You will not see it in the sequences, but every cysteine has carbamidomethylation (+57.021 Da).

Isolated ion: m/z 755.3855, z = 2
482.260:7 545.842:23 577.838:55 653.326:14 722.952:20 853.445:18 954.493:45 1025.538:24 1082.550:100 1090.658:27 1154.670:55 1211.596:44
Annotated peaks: y4+ at 482.260; y6+ +GN at 653.326; y8+ +VT at 853.445; y9+ +T at 954.493; y10+ +A at 1025.538; y11+ +G at 1082.550; y12+ +E at 1211.596
Call: ANLEGATVTGNTSFK
Confidence: firm
Competing matches: none found
PTMs: none; Molecular formula: C64H104N18O24; Calculated monoisotopic mass: 1508.7471 Da; Precursor mass error: +6.2 ppm; Explained intensity: 58%; Bonds covered: 7 of 14; Specificity: one end was not made by the enzyme

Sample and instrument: Sample origin: Arabidopsis thaliana. Recorded for this sample: strain: Col-0; time: 2.5 weeks growth; medium: soil, 16 hour photoperiod. Enzyme used for proteolysis: trypsin. Data were collected on Q Exactive.